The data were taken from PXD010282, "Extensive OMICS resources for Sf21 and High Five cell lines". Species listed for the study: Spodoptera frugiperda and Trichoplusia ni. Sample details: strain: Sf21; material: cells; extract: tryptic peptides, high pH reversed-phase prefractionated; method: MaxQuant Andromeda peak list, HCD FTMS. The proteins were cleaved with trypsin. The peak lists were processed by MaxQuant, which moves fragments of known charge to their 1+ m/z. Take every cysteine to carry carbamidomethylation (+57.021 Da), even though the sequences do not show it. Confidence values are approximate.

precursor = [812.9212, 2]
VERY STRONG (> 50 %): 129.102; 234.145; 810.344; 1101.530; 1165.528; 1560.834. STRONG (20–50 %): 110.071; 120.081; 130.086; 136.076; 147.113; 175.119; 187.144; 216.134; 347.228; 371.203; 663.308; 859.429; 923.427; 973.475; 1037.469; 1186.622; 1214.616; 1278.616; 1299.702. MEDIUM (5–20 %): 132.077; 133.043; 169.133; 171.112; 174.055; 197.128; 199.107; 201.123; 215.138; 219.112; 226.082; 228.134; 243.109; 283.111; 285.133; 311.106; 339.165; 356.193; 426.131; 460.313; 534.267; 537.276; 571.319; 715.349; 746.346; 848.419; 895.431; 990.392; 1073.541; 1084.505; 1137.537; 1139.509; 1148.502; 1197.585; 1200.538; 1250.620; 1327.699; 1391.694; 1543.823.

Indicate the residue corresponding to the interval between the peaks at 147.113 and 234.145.
Subtraction gives 87.032, which matches the residue mass of serine (S) (87.032).

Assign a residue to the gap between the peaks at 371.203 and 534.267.
Peak-to-peak difference 163.064; matches tyrosine (Y), residue mass 163.063.

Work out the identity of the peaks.
y1	147.113
y2	234.145
y3	347.228
y4	460.313
b3	371.203
b4	534.267
b5	663.308
b6	810.344
b7	923.427
b8	1037.469
b9	1165.528
b10	1278.616
b11	1391.694
y1-H2O	129.102
y1-NH3	130.086
y2-H2O	216.134
b6-CH4SO	746.346
b7-CH4SO	859.429
b8-CH4SO	973.475
b9-CH4SO	1101.530
b9-NH3	1148.502
b10-CH4SO	1214.616
b11-CH4SO	1327.699
a7	895.431
a9	1137.537
a10	1250.620
internal-IS	201.123
internal-LN	228.134
internal-NQ	243.109
internal-LNQ	356.193
immonium Y	136.076

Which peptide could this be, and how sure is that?
1) RVDYEM(ox)LNQLISK	0.99

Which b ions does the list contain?
b3, b4, b5, b6, b7, b8, b9, b10 and b11.